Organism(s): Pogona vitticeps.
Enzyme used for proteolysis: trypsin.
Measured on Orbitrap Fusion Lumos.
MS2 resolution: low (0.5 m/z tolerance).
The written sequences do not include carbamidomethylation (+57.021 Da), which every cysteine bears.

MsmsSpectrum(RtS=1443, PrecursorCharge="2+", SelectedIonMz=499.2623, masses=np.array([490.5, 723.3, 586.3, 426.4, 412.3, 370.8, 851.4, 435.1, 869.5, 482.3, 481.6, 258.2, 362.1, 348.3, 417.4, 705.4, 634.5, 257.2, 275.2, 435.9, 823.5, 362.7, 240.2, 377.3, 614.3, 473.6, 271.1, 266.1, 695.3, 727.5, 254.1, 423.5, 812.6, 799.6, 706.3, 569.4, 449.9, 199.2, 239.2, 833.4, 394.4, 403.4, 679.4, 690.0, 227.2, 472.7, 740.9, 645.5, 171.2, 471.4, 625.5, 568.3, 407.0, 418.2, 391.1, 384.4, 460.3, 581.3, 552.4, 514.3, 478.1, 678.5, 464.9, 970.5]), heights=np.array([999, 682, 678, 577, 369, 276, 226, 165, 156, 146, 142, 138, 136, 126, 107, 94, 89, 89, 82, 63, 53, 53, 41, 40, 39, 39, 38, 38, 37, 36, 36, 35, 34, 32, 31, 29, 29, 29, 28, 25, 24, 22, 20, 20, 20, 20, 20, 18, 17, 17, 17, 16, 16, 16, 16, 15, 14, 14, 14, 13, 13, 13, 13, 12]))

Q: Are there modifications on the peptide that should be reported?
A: Negative.

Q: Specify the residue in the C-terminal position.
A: K (lysine).

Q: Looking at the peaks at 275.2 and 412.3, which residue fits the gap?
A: For a gap of 137.1, the match is histidine (H), with residue mass 137.1.

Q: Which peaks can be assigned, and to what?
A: 275.2 = y2 +QK, 412.3 = y3 +H, 614.3 = y5 +SD, 727.5 = y6 +I, 271.1 = b2 +NR, 586.3 = b5 +ISD, 723.3 = b6 +H, 851.4 = b7 +Q, 426.4 = b7(2+), 257.2 = y2-H2O, 258.2 = y2-NH3, 254.1 = b2-NH3, 568.3 = b5-H2O, 569.4 = b5-NH3, 705.4 = b6-H2O, 833.4 = b7-H2O, 417.4 = b7-H2O(2+), 695.3 = a6, 823.5 = a7, 490.5 = p-H2O(2+)

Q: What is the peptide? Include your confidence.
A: {"NRISDHQK": "confident, 99%"}

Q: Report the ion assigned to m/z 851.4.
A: At m/z 851.4: b7, corresponding to the first 7 residues (NRISDHQ), charge 1+.

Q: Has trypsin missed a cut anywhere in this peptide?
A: 1, after R2.

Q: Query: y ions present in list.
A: y2, y3, y5 and y6.